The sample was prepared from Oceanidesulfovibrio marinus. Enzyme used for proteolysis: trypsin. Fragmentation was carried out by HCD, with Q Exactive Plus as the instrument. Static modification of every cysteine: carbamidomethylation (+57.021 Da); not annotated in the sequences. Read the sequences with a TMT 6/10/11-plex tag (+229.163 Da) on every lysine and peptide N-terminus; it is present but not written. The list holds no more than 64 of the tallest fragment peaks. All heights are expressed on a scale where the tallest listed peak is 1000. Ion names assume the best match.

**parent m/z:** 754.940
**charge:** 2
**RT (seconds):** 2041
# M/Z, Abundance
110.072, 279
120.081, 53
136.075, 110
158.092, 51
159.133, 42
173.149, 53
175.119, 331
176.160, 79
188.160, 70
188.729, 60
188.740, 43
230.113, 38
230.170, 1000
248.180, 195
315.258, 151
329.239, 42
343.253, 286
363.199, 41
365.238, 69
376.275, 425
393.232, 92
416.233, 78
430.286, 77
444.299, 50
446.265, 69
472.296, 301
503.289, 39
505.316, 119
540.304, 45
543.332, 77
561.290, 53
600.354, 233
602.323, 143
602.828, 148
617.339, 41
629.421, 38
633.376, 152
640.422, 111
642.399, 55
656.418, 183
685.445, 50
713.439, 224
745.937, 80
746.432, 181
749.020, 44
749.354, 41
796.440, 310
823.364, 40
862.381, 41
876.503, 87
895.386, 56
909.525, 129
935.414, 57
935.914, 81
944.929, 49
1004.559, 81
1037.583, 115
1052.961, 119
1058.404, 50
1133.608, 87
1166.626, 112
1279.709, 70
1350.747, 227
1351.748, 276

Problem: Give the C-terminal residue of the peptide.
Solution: That is lysine (K).

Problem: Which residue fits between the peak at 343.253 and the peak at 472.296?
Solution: The gap comes to 129.043. The residue that fits is glutamate (E), residue mass 129.043.

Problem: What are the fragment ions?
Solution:
376.275 → y1
505.316 → y2
633.376 → y3
796.440 → y4
909.525 → y5
1037.583 → y6
1166.626 → y7
343.253 → b1
472.296 → b2
600.354 → b3
713.439 → b4
876.503 → b5
1004.559 → b6
1133.608 → b7
446.265 → y5-18^2+
315.258 → a1
444.299 → a2
685.445 → a4
745.937 → prec-18^2+
746.432 → prec-17^2+
136.075 → immonium Y
230.170 → intact tag

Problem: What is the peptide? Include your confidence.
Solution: LEQIYQEK (99%)